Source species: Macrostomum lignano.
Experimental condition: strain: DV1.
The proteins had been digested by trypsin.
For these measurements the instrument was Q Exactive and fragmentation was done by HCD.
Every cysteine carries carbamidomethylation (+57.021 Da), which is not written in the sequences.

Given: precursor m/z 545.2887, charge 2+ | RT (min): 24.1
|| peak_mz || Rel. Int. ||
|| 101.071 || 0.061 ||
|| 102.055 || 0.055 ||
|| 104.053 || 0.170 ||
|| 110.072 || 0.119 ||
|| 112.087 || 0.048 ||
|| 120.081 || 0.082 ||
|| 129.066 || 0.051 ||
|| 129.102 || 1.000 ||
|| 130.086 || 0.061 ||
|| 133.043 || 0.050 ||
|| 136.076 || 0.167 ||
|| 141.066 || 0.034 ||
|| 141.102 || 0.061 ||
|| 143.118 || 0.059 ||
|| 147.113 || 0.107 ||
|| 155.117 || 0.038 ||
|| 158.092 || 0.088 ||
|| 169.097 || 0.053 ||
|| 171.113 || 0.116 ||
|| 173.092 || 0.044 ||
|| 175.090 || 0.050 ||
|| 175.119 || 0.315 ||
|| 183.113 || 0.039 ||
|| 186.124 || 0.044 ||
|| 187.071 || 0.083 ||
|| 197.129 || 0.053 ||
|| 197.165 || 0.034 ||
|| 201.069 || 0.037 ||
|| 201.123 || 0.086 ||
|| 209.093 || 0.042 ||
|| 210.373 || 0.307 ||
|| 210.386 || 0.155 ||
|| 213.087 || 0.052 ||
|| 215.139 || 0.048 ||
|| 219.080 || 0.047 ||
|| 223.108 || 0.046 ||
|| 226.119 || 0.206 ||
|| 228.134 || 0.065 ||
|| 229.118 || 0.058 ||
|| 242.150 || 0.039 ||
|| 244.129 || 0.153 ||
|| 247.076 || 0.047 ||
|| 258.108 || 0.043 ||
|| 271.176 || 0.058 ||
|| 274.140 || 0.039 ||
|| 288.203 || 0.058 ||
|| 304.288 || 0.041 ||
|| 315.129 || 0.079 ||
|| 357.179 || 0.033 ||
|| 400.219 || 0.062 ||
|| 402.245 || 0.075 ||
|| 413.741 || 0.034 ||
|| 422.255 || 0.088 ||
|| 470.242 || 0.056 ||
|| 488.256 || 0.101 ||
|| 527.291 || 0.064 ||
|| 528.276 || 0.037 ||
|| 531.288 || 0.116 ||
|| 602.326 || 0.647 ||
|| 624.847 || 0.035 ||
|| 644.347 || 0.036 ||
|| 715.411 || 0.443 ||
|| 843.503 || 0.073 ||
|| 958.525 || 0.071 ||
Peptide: MDKLAENLR - high
PTMs: none | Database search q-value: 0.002 | Observed mass: 1088.563 Da | Termini: one end was not made by the enzyme | Order taken from the database: none
Ions assigned: 175.119 is y1; 288.203 is y2; 402.245 is y3; 531.288 is y4; 602.326 is y5; 715.411 is y6; 843.503 is y7; 422.255 is y7^2+; 958.525 is y8; 247.076 is b2; 488.256 is b4; 158.092 is y1-NH3; 271.176 is y2-NH3; 413.741 is y7-NH3^2+; 470.242 is b4-H2O; 219.080 is a2; 315.129 is int. AEN; 357.179 is int. ENL; 102.055 is imm E; 104.053 is imm M; 112.087 is imm R-NH3